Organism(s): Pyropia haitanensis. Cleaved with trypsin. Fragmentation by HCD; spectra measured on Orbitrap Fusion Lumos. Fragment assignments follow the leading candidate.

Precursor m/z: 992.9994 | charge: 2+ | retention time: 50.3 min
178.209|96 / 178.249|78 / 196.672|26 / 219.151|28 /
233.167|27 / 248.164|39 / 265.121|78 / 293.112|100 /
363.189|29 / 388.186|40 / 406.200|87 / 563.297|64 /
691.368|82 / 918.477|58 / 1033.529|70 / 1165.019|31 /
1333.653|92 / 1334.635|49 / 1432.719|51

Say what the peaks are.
{"248.16": "y(2)", "265.12": "a(2)", "293.11": "b(2)", "363.19": "y(3)", "388.19": "b(3)-H2O", "406.20": "b(3)", "563.30": "y(5)", "691.37": "y(7)", "918.48": "y(9)", "1033.53": "y(10)", "1333.65": "y(13)", "1334.64": "b(12)-NH3", "1432.72": "y(14)"}

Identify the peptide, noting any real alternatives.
{"EYLFVSNVDNLGATVDTK": 0.99}

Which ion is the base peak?
Assignment for m/z 293.112: b(2), i.e. the first 2 residues (EY), charge 1+.

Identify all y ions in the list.
y2, y3, y5, y7, y9, y10, y13 and y14.